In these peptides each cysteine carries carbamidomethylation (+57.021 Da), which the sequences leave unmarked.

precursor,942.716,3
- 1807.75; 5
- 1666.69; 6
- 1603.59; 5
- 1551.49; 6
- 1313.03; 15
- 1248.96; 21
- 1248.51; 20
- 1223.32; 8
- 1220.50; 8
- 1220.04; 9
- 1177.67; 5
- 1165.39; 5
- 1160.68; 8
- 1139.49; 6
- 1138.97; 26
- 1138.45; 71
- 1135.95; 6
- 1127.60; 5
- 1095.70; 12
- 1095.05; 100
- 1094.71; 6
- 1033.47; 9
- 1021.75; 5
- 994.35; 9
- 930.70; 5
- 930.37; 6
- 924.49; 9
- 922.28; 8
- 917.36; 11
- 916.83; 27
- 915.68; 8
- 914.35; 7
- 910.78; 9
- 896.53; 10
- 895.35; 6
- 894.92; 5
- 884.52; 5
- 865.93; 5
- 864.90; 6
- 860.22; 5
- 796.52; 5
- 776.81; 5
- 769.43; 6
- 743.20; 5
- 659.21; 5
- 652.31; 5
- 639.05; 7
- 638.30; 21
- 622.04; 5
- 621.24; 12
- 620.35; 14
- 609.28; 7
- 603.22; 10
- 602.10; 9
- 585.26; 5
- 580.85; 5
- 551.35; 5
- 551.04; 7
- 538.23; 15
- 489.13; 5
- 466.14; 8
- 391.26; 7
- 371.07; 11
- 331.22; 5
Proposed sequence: SNEGYSPCVGGDSAGIDGNGYCAPEHR - 99%
Mods: only the fixed ones; Theoretical neutral mass: 2825.1406 Da; Bonds covered: 13 of 26; Source protein: Receptor ligand binding region domain-containing protein (AB1Y20_006043, A0AB34J1F1); Taxon: Prymnesium parvum; Stretches of unproven order: S1-N2, P7-C8, G10-D12, S13-I16, G18-Y21, P24-R27
Fragment annotation: y4+ (538.23) | y5+ (609.28) | y6+ (769.43) | y10++ (580.85) | y15+ (1603.59) | y18++ (916.83) | y21++ (1095.05) | y22++ (1138.45) | y23++ (1220.04) | y24++ (1248.51) | y25++ (1313.03) | b3+ (331.22) | b5+ (551.04) | b6+ (638.30) | b8+ (895.35) | b9+ (994.35) | b12+ (1223.32) | b16+ (1551.49) | b17+ (1666.69) | y7-H2O+ (914.35) | b4-NH3+ (371.07) | b6-H2O+ (620.35) | b10-H2O+ (1033.47) | b23-H2O++ (1135.95) | b19-H2O++ or b19-NH3++ (910.78)

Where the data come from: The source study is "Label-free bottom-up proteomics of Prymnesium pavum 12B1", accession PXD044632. Sample source (organism): Prymnesium parvum. Conditions of this sample: strain: 12B1; material: lyophilized cell pellet; extract: tryptic peptides (urea/SDS lysate). Digestion was done with trypsin. Instrument = Orbitrap Fusion; fragmentation = CID. Low-resolution MS/MS; allow 0.5 m/z on fragment masses.